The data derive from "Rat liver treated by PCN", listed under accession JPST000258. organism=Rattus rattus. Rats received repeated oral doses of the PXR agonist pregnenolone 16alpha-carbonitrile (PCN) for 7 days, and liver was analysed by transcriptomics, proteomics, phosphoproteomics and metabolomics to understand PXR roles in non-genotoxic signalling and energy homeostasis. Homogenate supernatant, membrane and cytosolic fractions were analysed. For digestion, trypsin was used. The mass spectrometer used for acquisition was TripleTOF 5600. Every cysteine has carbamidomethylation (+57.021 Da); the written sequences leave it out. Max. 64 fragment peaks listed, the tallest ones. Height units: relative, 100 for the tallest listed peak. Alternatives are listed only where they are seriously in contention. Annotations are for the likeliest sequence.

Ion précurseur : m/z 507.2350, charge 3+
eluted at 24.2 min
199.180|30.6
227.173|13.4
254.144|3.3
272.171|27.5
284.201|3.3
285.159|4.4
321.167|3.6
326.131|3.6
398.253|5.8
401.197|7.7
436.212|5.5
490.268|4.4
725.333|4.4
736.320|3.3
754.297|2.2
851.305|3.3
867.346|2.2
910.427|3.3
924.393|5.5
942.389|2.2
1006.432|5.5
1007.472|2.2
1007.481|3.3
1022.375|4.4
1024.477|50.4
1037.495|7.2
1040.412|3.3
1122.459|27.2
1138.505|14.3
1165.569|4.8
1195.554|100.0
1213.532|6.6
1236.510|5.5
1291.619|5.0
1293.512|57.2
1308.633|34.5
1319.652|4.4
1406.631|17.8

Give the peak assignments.
272.171 y2+ +PR, 401.197 y6++, 1122.459 y9+ +PGS[Phospho], 1236.510 y10+ +N, 1293.512 y11+ +G, 1406.631 y12+ +L, 227.173 b2+ +LL, 284.201 b3+ +G, 1024.477 y9-H3PO4+, 1138.505 y10-H3PO4+, 1195.554 y11-H3PO4+, 1308.633 y12-H3PO4+, 199.180 a2+, 285.159 LGN internal

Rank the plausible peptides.
LLGNPGS[Phospho]EDREPR
Conf.: high